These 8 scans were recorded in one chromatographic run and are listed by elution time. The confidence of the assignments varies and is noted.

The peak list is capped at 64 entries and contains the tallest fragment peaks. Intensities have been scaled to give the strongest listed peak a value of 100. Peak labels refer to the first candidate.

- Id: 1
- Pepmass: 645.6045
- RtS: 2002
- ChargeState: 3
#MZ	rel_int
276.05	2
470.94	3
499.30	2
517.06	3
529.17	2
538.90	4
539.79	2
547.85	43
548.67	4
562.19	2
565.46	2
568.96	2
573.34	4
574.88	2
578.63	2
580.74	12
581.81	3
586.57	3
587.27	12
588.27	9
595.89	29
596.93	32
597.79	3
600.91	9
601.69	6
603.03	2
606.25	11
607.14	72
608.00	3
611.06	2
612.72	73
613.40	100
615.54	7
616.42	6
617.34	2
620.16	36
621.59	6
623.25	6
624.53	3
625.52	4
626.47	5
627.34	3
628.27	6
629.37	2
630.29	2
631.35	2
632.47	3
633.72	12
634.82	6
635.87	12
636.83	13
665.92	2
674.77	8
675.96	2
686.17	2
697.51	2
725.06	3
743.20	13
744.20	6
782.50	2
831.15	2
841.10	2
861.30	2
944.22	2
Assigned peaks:
m/z 628.27: y5
m/z 470.94: y8++ +PQS
m/z 547.85: y10++ +PG
m/z 674.77: y12++ +SS[Phospho]
m/z 587.27: b5
m/z 606.25: b16+++
m/z 743.20: b7-H3PO4
m/z 613.40: p-H3PO4+++
m/z 629.37: y5 M+1
m/z 744.20: b7-H3PO4 M+1
Possible sequences: {"GREEDSS[Phospho]PGPQSQSHRT": "75%", "GREEDS[Phospho]SPGPQSQSHRT": "20%"}

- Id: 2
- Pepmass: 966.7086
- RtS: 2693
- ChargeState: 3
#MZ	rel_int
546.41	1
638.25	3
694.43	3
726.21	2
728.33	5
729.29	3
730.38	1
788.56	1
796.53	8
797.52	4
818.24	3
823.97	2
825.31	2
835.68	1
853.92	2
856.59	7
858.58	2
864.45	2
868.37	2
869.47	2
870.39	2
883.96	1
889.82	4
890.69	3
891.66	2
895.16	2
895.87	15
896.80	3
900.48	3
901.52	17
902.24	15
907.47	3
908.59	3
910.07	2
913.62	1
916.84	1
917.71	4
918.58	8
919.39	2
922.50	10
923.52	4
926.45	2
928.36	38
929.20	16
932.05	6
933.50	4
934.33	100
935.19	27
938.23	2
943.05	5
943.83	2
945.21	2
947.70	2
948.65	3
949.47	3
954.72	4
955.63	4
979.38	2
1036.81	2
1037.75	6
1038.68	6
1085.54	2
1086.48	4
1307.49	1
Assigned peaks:
m/z 728.33: y6
m/z 796.53: y14++
m/z 853.92: y15++ +D
m/z 932.05: y16++ +R
m/z 928.36: y24+++
m/z 922.50: y24-H2O+++
m/z 1036.81: b19-H3PO4++
m/z 1085.54: b20-H3PO4++
m/z 934.33: p-H3PO4+++
m/z 729.29: y6 M+1
Possible sequences: {"DTDS[Phospho]TGS[Phospho]PDRDGMQPSPHEPPYHSK": "35%", "DT[Phospho]DSTGS[Phospho]PDRDGMQPSPHEPPYHSK": "25%", "DTDST[Phospho]GS[Phospho]PDRDGMQPSPHEPPYHSK": "15%", "DT[Phospho]DS[Phospho]TGSPDRDGMQPSPHEPPYHSK": "5%", "something unlisted": "20%"}

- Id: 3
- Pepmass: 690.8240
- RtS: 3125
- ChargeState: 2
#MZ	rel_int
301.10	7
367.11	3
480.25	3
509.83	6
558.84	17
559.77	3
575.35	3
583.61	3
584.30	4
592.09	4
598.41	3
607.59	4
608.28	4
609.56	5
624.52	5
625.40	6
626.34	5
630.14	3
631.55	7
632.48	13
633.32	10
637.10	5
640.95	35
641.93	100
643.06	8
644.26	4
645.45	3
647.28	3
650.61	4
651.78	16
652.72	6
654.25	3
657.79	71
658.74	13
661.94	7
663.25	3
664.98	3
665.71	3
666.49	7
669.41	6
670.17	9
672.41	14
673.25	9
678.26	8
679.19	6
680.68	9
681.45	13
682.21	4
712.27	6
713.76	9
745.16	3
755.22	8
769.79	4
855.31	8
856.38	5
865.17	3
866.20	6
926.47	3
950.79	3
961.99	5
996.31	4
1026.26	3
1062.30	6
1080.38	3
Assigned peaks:
m/z 301.10: y3 +PGK
m/z 755.22: y7
m/z 996.31: y9 +LQ
m/z 1080.38: b10
m/z 367.11: b4-H2O
m/z 480.25: b5-H2O
m/z 608.28: b6-H2O
m/z 641.93: p-H3PO4++
Possible sequences: {"ELAALQGS[Phospho]ETPGK": "60%", "ELAALQGSET[Phospho]PGK": "30%"}

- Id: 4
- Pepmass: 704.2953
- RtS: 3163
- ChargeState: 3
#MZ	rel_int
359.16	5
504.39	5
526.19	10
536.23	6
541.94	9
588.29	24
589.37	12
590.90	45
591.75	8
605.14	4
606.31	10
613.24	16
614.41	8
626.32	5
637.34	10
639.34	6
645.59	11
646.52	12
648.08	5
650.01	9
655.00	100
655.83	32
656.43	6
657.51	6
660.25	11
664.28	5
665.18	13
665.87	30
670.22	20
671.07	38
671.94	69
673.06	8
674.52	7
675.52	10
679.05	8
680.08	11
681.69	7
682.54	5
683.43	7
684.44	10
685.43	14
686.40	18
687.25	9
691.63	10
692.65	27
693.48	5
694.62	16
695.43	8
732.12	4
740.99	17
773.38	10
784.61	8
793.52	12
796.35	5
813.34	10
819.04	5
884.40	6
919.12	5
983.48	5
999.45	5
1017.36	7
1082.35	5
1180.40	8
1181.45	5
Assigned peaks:
m/z 359.16: y3 +PSR
m/z 526.19: y4 +S[Phospho]
m/z 613.24: y5 +S
m/z 813.34: y7 +SL
m/z 884.40: y8 +A
m/z 983.48: y9 +V
m/z 670.22: b6
m/z 650.01: b12++
m/z 793.52: b15++ +SLS
m/z 796.35: y7-NH3
m/z 684.44: b13-H2O++
m/z 740.99: b14-H2O++
m/z 784.61: b15-H2O++
m/z 671.94: p-H3PO4+++
Possible sequences: {"QSS[Phospho]VTSQSQDVASLSS[Phospho]PSR": "30%", "QS[Phospho]SVTSQSQDVASLSS[Phospho]PSR": "25%", "QSSVT[Phospho]SQSQDVASLSS[Phospho]PSR": "10%", "QSSVTS[Phospho]QSQDVASLSS[Phospho]PSR": "10%", "something unlisted": "25%"}

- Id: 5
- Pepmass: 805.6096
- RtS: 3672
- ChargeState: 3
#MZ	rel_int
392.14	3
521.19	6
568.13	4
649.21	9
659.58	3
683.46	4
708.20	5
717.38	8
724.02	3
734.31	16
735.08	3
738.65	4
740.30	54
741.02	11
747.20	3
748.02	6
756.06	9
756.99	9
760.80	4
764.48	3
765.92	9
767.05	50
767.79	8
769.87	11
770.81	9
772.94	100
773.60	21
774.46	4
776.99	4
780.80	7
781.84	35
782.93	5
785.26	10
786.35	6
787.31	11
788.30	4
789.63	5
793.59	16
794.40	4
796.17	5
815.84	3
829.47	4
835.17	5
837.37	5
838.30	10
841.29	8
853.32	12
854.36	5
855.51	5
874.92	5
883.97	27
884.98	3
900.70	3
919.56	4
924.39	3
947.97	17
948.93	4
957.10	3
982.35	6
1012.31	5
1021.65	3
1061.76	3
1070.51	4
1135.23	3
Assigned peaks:
m/z 740.30: y6
m/z 841.29: y7 +T
m/z 717.38: y11++
m/z 781.84: y12++ +E
m/z 883.97: y14++ +GF
m/z 947.97: y16++ +GA
m/z 1012.31: y17++ +E
m/z 392.14: b3 +FED
m/z 521.19: b4 +E
m/z 649.21: b6 +GA
m/z 853.32: b8 +GF
m/z 982.35: b9 +E
m/z 838.30: b14++
m/z 924.39: b16++ +GD
m/z 772.94: p-H3PO4+++
m/z 854.36: b8 M+1
Possible sequences: {"FEDEGAGFEES[Phospho]S[Phospho]ETGDYEEK": "98%"}

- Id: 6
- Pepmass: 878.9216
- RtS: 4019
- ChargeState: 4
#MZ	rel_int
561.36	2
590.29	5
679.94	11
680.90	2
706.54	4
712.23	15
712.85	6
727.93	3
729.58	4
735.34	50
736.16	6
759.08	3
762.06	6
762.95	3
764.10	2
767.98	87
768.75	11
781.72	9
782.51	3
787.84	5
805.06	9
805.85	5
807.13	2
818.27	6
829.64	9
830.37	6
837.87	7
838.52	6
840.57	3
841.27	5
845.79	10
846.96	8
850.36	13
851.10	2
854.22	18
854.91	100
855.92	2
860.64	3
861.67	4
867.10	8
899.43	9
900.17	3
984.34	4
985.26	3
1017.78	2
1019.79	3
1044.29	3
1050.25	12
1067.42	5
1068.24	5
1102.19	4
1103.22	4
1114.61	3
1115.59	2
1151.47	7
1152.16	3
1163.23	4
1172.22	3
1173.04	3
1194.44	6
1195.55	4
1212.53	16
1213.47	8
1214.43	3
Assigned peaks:
m/z 679.94: y20+++
m/z 767.98: y22+++ +PS[Phospho]
m/z 899.43: y26+++
m/z 1050.25: y30+++
m/z 818.27: b7
m/z 1212.53: b11
m/z 1114.61: b11-H3PO4
m/z 854.91: p-H3PO4++++
m/z 1115.59: b11-H3PO4 M+1
m/z 1213.47: b11 M+1
Possible sequences: {"TPS[Phospho]PPEEPSPLPS[Phospho]PTASPNHTLAPASPAPVRPR": "25%", "TPS[Phospho]PPEEPSPLPSPTAS[Phospho]PNHTLAPASPAPVRPR": "20%", "T[Phospho]PSPPEEPSPLPS[Phospho]PTASPNHTLAPASPAPVRPR": "15%", "T[Phospho]PSPPEEPSPLPSPTAS[Phospho]PNHTLAPASPAPVRPR": "10%", "something unlisted": "30%"}

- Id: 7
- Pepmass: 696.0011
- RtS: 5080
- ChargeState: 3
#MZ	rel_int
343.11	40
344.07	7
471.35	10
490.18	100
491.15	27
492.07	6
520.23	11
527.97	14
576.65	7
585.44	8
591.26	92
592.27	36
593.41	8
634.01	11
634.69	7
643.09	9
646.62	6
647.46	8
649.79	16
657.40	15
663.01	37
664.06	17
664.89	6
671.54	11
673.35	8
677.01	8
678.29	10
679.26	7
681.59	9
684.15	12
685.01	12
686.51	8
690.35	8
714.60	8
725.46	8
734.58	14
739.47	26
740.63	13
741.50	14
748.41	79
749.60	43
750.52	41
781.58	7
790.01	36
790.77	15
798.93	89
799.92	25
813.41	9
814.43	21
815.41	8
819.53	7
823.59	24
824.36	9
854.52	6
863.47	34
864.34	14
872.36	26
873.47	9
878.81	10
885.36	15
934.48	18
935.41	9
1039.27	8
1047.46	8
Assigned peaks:
m/z 343.11: y3 +PAR
m/z 490.18: y4 +F
m/z 591.26: y5 +T
m/z 690.35: y6 +V
m/z 819.53: y7 +E
m/z 934.48: y8 +D
m/z 1047.46: y9 +L
m/z 681.59: y12++ +SNI
m/z 725.46: b7
m/z 1039.27: b10 +SNI
m/z 520.23: b10++
m/z 576.65: b11++ +L
m/z 748.41: b14++ +DEV
m/z 798.93: b15++ +T
m/z 673.35: y6-NH3
m/z 471.35: b10-H3PO4++
m/z 527.97: b11-H3PO4++
m/z 585.44: b12-H3PO4++
m/z 649.79: b13-H3PO4++
m/z 739.47: b14-H2O++
m/z 790.01: b15-H2O++
m/z 823.59: b16-H3PO4++
m/z 863.47: b16-H2O++
m/z 872.36: b16++ or b17-H3PO4++
m/z 663.01: p-H3PO4+++
m/z 491.15: y4 M+1
m/z 592.27: y5 M+1
m/z 935.41: y8 M+1
Possible sequences: {"KGSIS[Phospho]DGSNILDEVTFPAR": "45%", "KGS[Phospho]ISDGSNILDEVTFPAR": "45%", "KGSISDGS[Phospho]NILDEVTFPAR": "10%"}

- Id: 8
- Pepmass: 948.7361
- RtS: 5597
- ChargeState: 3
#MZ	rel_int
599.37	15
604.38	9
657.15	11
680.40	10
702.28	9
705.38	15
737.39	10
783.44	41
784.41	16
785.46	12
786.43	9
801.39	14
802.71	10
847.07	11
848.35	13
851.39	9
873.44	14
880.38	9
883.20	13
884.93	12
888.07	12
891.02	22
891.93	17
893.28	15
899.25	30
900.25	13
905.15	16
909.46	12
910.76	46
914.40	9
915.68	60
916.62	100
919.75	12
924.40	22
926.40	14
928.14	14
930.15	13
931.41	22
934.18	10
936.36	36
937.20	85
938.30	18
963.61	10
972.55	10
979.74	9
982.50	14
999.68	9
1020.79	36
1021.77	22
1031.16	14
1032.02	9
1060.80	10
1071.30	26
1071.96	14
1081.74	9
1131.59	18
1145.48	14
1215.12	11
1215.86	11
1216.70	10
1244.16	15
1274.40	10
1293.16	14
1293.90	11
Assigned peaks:
m/z 599.37: y5
m/z 783.44: y7 +PS
m/z 1145.48: y10 +SDC[Carbamidomethyl]
m/z 1131.59: y19++
m/z 1215.12: y20++ +S[Phospho]
m/z 1293.16: b21++
m/z 801.39: b13-H3PO4++
m/z 982.50: b16-H3PO4++
m/z 1244.16: b21-H3PO4++
m/z 680.40: b11-H3PO4++ or b5
m/z 1031.16: b17-H3PO4++ or b16++
m/z 784.41: y7 M+1
Possible sequences: {"[Acetyl]-MELS[Phospho]PRS[Phospho]PPEMLESDC[Carbamidomethyl]PSPLELK": "90%"}

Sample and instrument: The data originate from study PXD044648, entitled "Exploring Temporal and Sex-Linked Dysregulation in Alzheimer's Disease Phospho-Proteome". Sample source (organism): Mus musculus. Sample conditions: material: hippocampus; time: 9 months of age; extract: TiO2-enriched phosphopeptides. The proteins had been digested by trypsin. Acquisition details: instrument LTQ Orbitrap Elite, fragmentation CID. Fragment tolerance: 0.5 m/z.